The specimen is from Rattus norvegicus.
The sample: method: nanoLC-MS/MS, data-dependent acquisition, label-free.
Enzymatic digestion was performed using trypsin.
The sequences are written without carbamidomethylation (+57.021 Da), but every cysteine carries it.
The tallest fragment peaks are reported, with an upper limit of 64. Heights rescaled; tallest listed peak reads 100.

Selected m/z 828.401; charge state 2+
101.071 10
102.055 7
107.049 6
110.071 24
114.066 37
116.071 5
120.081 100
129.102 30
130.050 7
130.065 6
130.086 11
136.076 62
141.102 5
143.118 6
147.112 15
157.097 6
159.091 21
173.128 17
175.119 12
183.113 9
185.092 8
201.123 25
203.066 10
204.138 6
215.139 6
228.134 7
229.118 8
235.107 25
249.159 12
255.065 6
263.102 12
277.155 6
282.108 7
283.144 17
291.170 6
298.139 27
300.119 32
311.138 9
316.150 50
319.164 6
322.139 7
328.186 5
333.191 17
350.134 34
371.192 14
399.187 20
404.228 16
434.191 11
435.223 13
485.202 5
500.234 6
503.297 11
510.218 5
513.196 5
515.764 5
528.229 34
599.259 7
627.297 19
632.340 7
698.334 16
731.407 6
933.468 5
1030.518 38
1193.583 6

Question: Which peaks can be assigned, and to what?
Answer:
y1 +K	147.112
y2 +W	333.191
y3 +A	404.228
y4 +V	503.297
y5 +E	632.340
y6 +V	731.407
y8 +SD	933.468
y9 +P	1030.518
y9²⁺	515.764
y10 +Y	1193.583
b2 +IS	201.123
b3 +D	316.150
y1-H2O	129.102
y1-NH3	130.086
b2-H2O	183.113
b3-H2O	298.139
a2	173.128
internal PS-CO	157.097
internal PS	185.092
internal SD	203.066
internal VE	229.118
internal DF-CO	235.107
internal DF	263.102
internal PSD-H2O	282.108
internal FY-CO	283.144
internal PSD	300.119
internal FY	311.138
internal VEV	328.186
internal SDF	350.134
internal PSDV	399.187
internal SDFY	513.196
internal PSDVE	528.229
internal PSDVEV	627.297
immonium E	102.055
immonium F	120.081
immonium Y	136.076
immonium W	159.091

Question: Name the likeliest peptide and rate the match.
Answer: ISDFYPSDVEVAWK
Confidence: 99%

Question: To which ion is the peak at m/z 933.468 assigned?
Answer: mz=933.468; ion=y8; description=the last 8 residues (SDVEVAWK), charge 1+

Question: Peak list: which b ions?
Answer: b2 and b3.

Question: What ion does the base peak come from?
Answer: The annotation at m/z 120.081 is immonium F, which stands for the immonium ion of phenylalanine.